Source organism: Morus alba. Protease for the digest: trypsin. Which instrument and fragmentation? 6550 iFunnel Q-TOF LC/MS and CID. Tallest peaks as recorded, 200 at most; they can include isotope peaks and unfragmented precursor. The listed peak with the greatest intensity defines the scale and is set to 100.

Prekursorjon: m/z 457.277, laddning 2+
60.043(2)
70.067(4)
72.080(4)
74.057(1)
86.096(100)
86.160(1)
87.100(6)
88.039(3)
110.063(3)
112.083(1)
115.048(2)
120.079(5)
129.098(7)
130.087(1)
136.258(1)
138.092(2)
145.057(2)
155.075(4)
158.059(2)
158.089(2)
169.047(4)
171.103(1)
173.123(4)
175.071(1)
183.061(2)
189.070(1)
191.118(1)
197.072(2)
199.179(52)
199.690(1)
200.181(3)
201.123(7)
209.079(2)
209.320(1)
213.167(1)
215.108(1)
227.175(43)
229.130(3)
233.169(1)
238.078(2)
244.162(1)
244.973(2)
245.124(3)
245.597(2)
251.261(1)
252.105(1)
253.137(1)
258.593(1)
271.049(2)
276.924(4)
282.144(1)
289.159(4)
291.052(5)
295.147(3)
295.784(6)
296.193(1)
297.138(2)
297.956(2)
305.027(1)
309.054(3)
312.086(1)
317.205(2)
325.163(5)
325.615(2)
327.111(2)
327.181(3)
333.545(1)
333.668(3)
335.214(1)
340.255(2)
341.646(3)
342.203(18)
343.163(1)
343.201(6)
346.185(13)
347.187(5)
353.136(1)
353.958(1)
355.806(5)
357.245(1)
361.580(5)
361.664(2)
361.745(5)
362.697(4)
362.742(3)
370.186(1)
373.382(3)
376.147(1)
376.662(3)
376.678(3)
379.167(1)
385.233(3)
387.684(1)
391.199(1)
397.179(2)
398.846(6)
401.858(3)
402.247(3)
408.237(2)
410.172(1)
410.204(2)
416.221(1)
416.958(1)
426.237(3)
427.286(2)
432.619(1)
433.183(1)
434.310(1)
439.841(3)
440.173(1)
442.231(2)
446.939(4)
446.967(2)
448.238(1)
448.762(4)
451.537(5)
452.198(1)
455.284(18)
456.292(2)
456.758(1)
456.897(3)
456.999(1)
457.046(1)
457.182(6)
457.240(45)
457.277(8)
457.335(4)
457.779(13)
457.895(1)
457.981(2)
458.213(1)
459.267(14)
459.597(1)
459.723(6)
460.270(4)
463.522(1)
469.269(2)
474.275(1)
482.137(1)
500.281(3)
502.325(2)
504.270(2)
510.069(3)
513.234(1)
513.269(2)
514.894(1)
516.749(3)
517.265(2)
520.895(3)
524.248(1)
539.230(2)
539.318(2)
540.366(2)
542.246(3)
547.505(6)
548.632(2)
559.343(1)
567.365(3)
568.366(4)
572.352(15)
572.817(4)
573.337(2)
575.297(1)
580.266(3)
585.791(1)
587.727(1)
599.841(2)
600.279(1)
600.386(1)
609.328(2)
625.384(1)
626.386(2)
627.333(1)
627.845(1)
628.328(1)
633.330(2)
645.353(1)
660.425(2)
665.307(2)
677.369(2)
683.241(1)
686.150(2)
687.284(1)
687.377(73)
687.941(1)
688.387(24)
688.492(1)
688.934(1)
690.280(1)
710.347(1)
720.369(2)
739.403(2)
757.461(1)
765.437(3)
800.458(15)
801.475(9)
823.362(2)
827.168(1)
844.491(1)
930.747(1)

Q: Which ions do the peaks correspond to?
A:
ion	m/z
y2	289.16
y3	346.19
y4	459.27
y5	572.35
y6	687.38
y7	800.46
b2	227.18
b3	342.20
b4	455.28
b5	568.37
b6	625.38
y1-17	158.09
a2	199.18
p-17(2+)	448.76
p(2+)	457.28
imm L/I	86.10
imm D	88.04
imm L/I 13C	87.10
a2 13C	200.18
y3 13C	347.19
b4 13C	456.29
y4 13C	460.27
y6 13C	688.39

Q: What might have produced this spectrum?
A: ILDLIGNR
Confidence: very high, 99%